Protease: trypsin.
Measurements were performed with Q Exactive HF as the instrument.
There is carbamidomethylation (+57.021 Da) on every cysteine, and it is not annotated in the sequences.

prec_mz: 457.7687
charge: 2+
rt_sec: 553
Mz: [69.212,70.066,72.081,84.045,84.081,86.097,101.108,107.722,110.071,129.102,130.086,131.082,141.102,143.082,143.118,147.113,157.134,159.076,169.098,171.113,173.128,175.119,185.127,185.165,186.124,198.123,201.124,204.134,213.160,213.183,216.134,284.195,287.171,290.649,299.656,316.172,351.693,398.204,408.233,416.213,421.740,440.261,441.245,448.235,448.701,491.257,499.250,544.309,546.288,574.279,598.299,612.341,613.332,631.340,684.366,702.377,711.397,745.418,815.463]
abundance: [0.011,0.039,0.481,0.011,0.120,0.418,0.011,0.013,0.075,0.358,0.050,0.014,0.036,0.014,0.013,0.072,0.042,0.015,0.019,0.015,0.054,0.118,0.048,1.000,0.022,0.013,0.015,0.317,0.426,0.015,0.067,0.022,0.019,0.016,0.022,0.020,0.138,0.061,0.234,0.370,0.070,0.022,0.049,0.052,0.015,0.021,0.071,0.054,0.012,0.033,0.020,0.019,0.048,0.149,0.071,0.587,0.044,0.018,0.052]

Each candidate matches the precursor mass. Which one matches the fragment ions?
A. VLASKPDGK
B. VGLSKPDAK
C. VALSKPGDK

A, sequence VLASKPDGK. Ion types: b and y; matched: 13 for A, 3 for B and 9 for C.

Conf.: very high
Fragment annotation:
mz,ion
185.165,a2
702.377,y7
72.081,imm(V)
213.160,b2
86.097,imm(L/I)
416.213,y4
129.102,y1-18
204.134,y2
408.233,y8^2
631.340,y6
351.693,y7^2
84.081,imm(K-17)
147.113,y1
684.366,y7-18
216.134,int(SK)
398.204,y4-18
544.309,y5
815.463,y8
130.086,y1-17
185.127,int(LA)
613.332,y6-18
711.397,b7
157.134,int(LA-28)
70.066,imm(P)
284.195,b3
186.124,y2-18
316.172,y6^2
287.171,int(ASK)
159.076,int(AS)
131.082,int(AS-28)
198.123,int(SK-18)
101.108,imm(K)